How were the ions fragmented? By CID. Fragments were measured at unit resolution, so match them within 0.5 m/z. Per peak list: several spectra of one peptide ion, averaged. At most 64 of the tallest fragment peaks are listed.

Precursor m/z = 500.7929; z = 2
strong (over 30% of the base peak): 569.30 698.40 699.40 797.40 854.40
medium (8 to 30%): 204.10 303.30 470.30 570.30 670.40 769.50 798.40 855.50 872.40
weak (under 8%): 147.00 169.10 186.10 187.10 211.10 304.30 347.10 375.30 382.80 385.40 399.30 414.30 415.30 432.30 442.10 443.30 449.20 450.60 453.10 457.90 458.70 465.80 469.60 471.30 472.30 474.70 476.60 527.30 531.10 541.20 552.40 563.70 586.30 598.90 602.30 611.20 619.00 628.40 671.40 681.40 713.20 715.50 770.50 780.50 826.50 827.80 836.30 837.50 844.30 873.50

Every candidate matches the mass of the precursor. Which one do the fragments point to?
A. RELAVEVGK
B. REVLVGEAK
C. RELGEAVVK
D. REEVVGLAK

Choice A (RELAVEVGK). Number of matched b and y ions: 14 for A, 6 for B, 6 for C and 7 for D.

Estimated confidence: 0.99
Assigned peaks: 698.40: b6, 797.40: b7, 854.40: b8, 699.40: b6 13C, 569.30: b5, 303.30: y3, 798.40: b7 13C, 470.30: b4, 204.10: y2, 855.50: b8 13C, 769.50: a7, 670.40: a6, 570.30: b5 13C, 186.10: y2-H2O, 681.40: b6-NH3, 432.30: y4, 780.50: b7-NH3, 471.30: b4 13C, 837.50: b8-NH3, 399.30: b3, 602.30: y6, 715.50: y7, 552.40: b5-NH3